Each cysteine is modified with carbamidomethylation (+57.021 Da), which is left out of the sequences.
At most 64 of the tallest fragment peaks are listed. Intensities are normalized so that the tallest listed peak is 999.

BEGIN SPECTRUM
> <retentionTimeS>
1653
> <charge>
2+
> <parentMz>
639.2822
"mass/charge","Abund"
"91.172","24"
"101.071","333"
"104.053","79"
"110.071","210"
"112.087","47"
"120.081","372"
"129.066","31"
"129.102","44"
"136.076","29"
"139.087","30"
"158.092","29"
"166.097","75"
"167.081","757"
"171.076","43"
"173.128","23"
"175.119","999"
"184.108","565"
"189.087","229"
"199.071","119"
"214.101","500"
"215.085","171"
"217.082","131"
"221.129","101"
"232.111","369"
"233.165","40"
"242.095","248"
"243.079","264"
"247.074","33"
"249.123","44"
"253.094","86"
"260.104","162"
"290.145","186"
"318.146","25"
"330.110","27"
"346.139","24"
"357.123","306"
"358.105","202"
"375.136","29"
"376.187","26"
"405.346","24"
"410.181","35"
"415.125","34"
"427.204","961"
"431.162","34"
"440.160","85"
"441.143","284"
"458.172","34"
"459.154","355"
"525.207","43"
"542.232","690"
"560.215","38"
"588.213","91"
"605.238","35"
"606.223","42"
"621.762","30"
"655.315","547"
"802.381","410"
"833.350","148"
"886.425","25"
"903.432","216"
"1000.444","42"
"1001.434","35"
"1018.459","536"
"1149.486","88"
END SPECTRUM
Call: QMDTFIDHDR - confident
Modifications: none
Chemical formula: C53H80N16O19S
Theoretical neutral mass: 1276.5506 Da
Mass error: -0.6 ppm
Intensity explained: 74%
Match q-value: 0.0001
Protein match: Ribonucleoside-diphosphate reductase 1 subunit alpha (nrdA, P00452)
Residues: 130-139
Order taken from the database: Q1-M2
Explained peaks: {"101.071": "a1", "104.053": "imm(M)", "110.071": "imm(H)", "112.087": "imm(R-NH3)", "120.081": "imm(F)", "158.092": "y1-NH3", "175.119": "y1", "189.087": "int(DT-CO)", "199.071": "int(DT-H2O)", "217.082": "int(DT)", "221.129": "int(TF-CO)", "232.111": "a2", "242.095": "b2-H2O", "243.079": "b2-NH3", "247.074": "int(MD)", "249.123": "int(TF)", "253.094": "int(DH)", "260.104": "b2", "290.145": "y2", "357.123": "b3-H2O", "358.105": "b3-NH3", "375.136": "b3", "376.187": "int(FID)", "410.181": "y3-NH3", "427.204": "y3", "458.172": "b4-H2O", "459.154": "b4-NH3", "525.207": "y4-NH3", "542.232": "y4", "605.238": "b5-H2O", "606.223": "b5-NH3", "655.315": "y5", "802.381": "y6", "833.350": "b7-H2O", "903.432": "y7", "1000.444": "y8-H2O", "1001.434": "y8-NH3", "1018.459": "y8"}

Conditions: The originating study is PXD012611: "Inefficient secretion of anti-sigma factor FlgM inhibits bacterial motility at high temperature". Species: Escherichia coli. Experimental condition: run type: fraction series; material: cells; pool: peptides of all growth temperatures (37°C and 42°C); extract: high pH reversed-phase peptide fraction. Proteins were cut into peptides with trypsin. The spectra were recorded on Q Exactive.